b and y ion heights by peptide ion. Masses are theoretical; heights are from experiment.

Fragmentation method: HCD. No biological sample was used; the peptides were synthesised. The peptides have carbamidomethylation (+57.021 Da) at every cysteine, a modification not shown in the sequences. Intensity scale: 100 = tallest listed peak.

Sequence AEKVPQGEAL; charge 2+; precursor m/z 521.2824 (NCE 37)
132.102/100.0 = y1
201.087/27.7 = b2
203.139/76.0 = y2
329.182/19.4 = b3
428.250/78.2 = b4
525.303/5.7 = b5
614.314/55.8 = y6
710.383/17.7 = b7
713.383/5.9 = y7
839.426/10.2 = b8
841.478/7.8 = y8

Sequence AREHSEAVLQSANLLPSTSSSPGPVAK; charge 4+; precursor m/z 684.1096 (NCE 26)
147.113/3.6 = y1
218.150/3.2 = y2
284.676/3.9 = y6^2
355.664/2.5 = b6^2
391.183/6.7 = b7^2
403.539/1.6 = b11^3
414.271/1.4 = y4
427.218/3.9 = b12^3
440.717/10.3 = b8^2
465.232/7.0 = b13^3
471.293/1.3 = y5
494.247/2.6 = b4
497.259/8.9 = b9^2
502.927/34.3 = b14^3
509.264/1.4 = y11^2
540.622/3.2 = b15^3
557.791/60.2 = y12^2
561.289/20.6 = b10^2
568.345/20.1 = y6
604.805/13.7 = b11^2
614.333/5.3 = y13^2
640.323/15.4 = b12^2
655.377/7.3 = y7
697.345/100.0 = b13^2
742.409/9.0 = y8
753.887/85.1 = b14^2
781.359/3.2 = b7
810.429/26.6 = b15^2
829.441/9.0 = y9
836.098/2.1 = y25^3
880.427/8.1 = b8
930.489/5.0 = y10
993.511/4.3 = b9
1017.521/6.3 = y11
1114.574/60.3 = y12
1121.570/3.1 = b10
1227.658/1.8 = y13

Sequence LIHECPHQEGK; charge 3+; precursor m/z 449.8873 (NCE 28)
147.113/2.2 = y1
204.134/10.1 = y2
227.175/6.4 = b2
299.651/1.3 = y5^2
333.177/2.7 = y3
348.177/2.1 = y6^2
364.234/5.6 = b3
428.193/1.8 = y7^2
444.213/6.5 = b7^2
461.235/4.4 = y4
492.714/7.3 = y8^2
493.277/0.5 = b4
508.243/2.2 = b8^2
561.243/100.0 = y9^2
572.764/5.2 = b9^2
598.294/3.4 = y5
601.275/2.9 = b10^2
617.785/7.0 = y10^2
653.308/1.0 = b5
695.347/8.9 = y6
855.378/6.2 = y7
887.419/1.0 = b7
984.420/4.7 = y8

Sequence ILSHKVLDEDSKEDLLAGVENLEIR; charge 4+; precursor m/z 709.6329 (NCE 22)
175.119/14.9 = y1
227.175/15.1 = b2
288.203/22.4 = y2
314.207/4.3 = b3
322.690/5.3 = y5^2
387.211/15.3 = y6^2
417.246/37.7 = y3
436.745/15.2 = y7^2
465.256/27.0 = y8^2
500.775/30.6 = y9^2
530.330/22.2 = y4
557.317/6.0 = y10^2
612.663/36.9 = b16^3
636.342/61.1 = b17^3
644.373/67.1 = y5
655.349/76.9 = b18^3
688.372/68.5 = b19^3
731.386/39.2 = b20^3
769.401/20.5 = b21^3
773.415/100.0 = y6
805.407/8.6 = b14^2
807.095/23.5 = b22^3
861.949/22.3 = b15^2
870.452/30.0 = y23^3
872.484/13.1 = y7
918.491/42.8 = b16^2
929.505/47.7 = y8
954.010/38.2 = b17^2
982.520/83.4 = b18^2
1000.542/24.1 = y9
1032.055/18.9 = b19^2
1096.576/12.0 = b20^2
1153.597/6.4 = b21^2

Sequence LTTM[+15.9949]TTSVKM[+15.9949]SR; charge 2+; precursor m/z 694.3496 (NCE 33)
215.139/35.1 = b2
409.186/29.4 = y3
536.760/58.3 = y9^2
537.281/51.5 = y4
587.284/98.2 = y10^2
636.350/24.0 = y5
637.808/54.8 = y11^2
723.382/70.8 = y6
824.429/82.8 = y7
925.477/100.0 = y8
1072.513/22.3 = y9

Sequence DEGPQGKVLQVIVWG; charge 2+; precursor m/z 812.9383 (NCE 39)
262.119/100.0 = y2
302.098/16.3 = b3
361.187/5.8 = y3
399.151/8.1 = b4
406.201/8.7 = b8^2
462.743/27.4 = b9^2
526.772/52.9 = b10^2
527.210/21.6 = b5
576.306/14.6 = b11^2
584.231/20.8 = b6
712.326/27.0 = b7
811.394/87.3 = b8
924.479/62.0 = b9
1052.537/82.9 = b10
1151.605/52.6 = b11

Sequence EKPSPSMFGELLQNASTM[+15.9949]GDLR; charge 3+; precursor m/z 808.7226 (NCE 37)
175.119/29.6 = y1
258.145/10.9 = b2
288.203/100.0 = y2
403.230/2.7 = y3
442.230/2.8 = b4
460.251/17.8 = y4
545.747/4.6 = b10^2
607.287/9.9 = y5
708.334/16.0 = y6
732.362/12.6 = y13^2
795.367/29.0 = y7
866.404/15.8 = y8
961.445/3.7 = b9
980.447/27.8 = y9
1090.487/27.1 = b10
1108.505/12.9 = y10
1203.571/13.6 = b11